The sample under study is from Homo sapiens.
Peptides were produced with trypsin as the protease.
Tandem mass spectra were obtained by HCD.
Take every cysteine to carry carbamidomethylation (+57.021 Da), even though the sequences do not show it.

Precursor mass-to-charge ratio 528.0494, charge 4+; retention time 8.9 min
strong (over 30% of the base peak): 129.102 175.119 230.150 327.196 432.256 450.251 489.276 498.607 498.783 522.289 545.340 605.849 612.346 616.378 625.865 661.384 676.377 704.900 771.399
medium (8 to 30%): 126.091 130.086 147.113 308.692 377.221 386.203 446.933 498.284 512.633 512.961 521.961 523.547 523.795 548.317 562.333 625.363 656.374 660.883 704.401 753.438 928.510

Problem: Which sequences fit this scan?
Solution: IREEKDKSKELHAIKER
Estimated confidence: high
Not ruled out: none close

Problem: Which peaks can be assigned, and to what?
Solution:
175.119	y1 +R
432.256	y3 +KE
545.340	y4 +I
616.378	y5 +A
308.692	y5^2
753.438	y6 +H
377.221	y6^2
498.284	y8^2 +EL
562.333	y9^2 +K
605.849	y10^2 +S
446.933	y11^3 +K
656.374	b5
771.399	b6 +D
386.203	b6^2
450.251	b7^2 +K
498.607	b12^3
522.289	b13^3 +A
489.276	y8-H2O^2
661.384	y11-NH3^2
523.547	precursor-H2O^4
523.795	precursor-NH3^4

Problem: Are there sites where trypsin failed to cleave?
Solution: Uncut after R2, K5, K7, K9 and K15; total 5.

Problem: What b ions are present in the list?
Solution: b5, b6, b7, b12 and b13.